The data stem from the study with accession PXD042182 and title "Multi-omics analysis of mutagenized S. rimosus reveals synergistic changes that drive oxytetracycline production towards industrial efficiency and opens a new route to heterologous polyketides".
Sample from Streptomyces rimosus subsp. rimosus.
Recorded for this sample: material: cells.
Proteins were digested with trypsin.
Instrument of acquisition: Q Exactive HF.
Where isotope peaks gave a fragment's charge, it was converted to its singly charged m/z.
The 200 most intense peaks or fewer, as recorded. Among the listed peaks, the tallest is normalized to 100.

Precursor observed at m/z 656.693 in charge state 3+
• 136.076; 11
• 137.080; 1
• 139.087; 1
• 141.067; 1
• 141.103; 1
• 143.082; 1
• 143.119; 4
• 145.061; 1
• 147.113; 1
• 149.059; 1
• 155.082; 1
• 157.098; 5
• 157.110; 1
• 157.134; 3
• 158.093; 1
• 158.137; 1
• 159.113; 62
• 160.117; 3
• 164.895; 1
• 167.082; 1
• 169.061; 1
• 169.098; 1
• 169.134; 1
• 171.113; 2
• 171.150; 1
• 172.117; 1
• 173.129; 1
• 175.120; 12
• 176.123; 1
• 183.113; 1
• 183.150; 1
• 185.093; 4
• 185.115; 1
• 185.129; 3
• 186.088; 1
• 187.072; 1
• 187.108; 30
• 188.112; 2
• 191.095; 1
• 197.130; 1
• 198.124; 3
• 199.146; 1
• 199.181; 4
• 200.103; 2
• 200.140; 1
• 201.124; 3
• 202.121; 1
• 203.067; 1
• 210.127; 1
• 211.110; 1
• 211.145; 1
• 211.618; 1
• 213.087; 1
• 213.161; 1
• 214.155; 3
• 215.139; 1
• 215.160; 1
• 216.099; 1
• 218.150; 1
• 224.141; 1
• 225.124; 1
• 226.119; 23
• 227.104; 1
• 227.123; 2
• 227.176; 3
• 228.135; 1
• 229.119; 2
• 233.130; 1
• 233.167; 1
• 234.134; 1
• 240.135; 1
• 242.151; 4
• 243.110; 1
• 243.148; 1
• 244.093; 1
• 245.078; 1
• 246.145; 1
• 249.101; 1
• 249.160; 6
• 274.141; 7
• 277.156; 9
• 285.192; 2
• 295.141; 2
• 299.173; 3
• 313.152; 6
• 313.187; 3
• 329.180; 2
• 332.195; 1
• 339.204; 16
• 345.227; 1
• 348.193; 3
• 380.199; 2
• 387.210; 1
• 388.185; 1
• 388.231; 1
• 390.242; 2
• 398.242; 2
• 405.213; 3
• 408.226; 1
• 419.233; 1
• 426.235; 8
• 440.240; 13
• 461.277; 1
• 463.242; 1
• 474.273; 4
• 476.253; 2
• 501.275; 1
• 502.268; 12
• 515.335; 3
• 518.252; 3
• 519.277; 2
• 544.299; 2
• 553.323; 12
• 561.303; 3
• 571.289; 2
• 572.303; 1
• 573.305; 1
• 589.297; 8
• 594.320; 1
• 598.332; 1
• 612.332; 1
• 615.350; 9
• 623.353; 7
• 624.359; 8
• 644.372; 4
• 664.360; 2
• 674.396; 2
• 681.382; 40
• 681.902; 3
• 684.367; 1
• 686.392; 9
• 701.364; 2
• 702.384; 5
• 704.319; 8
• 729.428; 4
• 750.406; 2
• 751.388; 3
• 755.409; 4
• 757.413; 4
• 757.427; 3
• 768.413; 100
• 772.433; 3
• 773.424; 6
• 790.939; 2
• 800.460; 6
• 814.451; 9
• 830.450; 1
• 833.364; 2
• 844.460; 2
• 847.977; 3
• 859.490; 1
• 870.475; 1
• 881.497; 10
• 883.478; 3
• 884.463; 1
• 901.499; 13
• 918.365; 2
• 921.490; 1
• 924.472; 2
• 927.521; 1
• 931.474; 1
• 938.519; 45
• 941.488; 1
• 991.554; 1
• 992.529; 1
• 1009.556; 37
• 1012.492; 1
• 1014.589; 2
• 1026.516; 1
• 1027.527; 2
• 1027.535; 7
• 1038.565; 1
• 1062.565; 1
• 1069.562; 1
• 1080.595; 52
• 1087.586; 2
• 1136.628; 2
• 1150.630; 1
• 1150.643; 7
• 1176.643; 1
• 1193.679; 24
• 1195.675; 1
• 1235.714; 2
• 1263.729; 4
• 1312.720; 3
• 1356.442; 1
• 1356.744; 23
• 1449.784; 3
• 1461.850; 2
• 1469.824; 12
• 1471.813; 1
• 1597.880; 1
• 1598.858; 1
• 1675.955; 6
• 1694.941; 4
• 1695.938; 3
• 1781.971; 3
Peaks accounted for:
* 175.120 = y1
* 440.240 = y3
* 553.323 = y4
* 624.359 = y5
* 681.382 = y6
* 768.413 = y7
* 881.497 = y8
* 938.519 = y9
* 1009.556 = y10
* 1080.595 = y11
* 1193.679 = y12
* 1356.744 = y13
* 1469.824 = y14
* 1597.880 = y15
* 1694.941 = y16
* 847.977 = y16++
* 1781.971 = y17
* 187.108 = b2
* 274.141 = b3
* 612.332 = b6
* 1087.586 = b11
* 157.110 = y1-H2O
* 158.093 = y1-NH3
* 664.360 = y6-NH3
* 750.406 = y7-H2O
* 751.388 = y7-NH3
* 921.490 = y9-NH3
* 991.554 = y10-H2O
* 992.529 = y10-NH3
* 1176.643 = y12-NH3
* 790.939 = y15-NH3++
* 169.098 = b2-H2O
* 870.475 = b8-H2O
* 1069.562 = b11-H2O
* 159.113 = a2
* 246.145 = a3
* 143.082 = internal AA
* 143.119 = internal GI-CO
* 145.061 = internal SG
* 157.098 = internal SP-CO
* 157.134 = internal IA-CO
* 167.082 = internal SP-H2O
* 171.113 = internal GI
* 173.129 = internal IS-CO
* 183.113 = internal IS-H2O
* 185.093 = internal SP
* 185.129 = internal IA
* 198.124 = internal PQ-CO
* 200.103 = internal AAG
* 201.124 = internal IS
* 214.155 = internal QL-CO
* 216.099 = internal SGA
* 226.119 = internal PQ
* 242.151 = internal QL
* 249.160 = internal LY-CO
* 277.156 = internal LY
* 295.141 = internal SPQ-H2O
* 313.152 = internal SPQ
* 313.187 = internal AIQ
* 329.180 = internal AGIS
* 339.204 = internal PQL
* 348.193 = internal YIA
* 390.242 = internal LYI
* 405.213 = internal QLY
* 419.233 = internal YIAA
* 426.235 = internal SPQL
* 461.277 = internal LYIA
* 502.268 = internal PQLY
* 615.350 = internal PQLYI
* 686.392 = internal PQLYIA
* 136.076 = immonium Y
* 137.080 = immonium Y isotope
* 158.137 = internal IA-CO isotope
* 160.117 = a2 isotope
* 172.117 = internal GI isotope
* 176.123 = y1 isotope
* 188.112 = b2 isotope
* 215.160 = internal QL-CO isotope
* 227.123 = internal PQ isotope
* 1695.938 = y16 isotope
Possible sequences:
- SVSPQLYIAAGISGAIQHR [99%]
Mods: none | Chemical formula: C87H142N26O26 | Monoisotopic mass: 1967.0589 Da | Explained intensity: 75% | Bonds covered: 16 of 18 | Measured neutral mass: 1967.057 Da